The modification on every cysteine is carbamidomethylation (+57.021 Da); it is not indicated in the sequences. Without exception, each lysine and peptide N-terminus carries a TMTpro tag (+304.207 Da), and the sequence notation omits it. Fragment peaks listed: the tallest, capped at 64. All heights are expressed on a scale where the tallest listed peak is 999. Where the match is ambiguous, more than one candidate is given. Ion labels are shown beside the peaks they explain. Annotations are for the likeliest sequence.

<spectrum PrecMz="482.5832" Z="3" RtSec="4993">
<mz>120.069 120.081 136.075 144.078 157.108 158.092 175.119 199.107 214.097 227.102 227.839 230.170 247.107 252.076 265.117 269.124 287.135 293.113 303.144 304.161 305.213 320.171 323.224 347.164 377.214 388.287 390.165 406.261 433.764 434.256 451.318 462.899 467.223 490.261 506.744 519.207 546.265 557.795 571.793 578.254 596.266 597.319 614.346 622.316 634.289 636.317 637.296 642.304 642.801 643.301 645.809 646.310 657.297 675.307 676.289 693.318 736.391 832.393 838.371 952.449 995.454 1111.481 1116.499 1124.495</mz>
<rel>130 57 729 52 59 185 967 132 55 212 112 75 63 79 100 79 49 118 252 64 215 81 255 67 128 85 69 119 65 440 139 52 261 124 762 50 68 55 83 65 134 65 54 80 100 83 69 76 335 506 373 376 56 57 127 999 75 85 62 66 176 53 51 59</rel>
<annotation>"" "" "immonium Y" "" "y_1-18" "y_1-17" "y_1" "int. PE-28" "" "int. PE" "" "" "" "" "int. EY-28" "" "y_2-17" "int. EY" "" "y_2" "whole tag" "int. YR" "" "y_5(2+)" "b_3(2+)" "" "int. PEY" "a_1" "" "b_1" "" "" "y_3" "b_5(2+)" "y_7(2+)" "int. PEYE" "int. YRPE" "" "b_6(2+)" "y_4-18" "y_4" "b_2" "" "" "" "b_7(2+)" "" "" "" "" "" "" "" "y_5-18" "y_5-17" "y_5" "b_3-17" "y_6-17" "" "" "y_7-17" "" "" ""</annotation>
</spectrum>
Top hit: EYRPEYER (prob. 99%)
Mods: only the fixed ones | Calculated mass: 1444.7271 Da | Precursor error: +0.4 ppm | Bonds covered: 7 of 7 | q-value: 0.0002 | Species: Homo sapiens | Neutral mass: 1444.728 Da | Stretches of unproven order: none

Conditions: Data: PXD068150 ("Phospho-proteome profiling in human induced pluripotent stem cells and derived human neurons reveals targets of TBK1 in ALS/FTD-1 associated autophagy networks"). This sample is of Homo sapiens origin. Conditions of this sample: method: TMTpro 18-plex, Orbitrap HCD MS2. The digesting enzyme was trypsin. The method of fragmentation was HCD.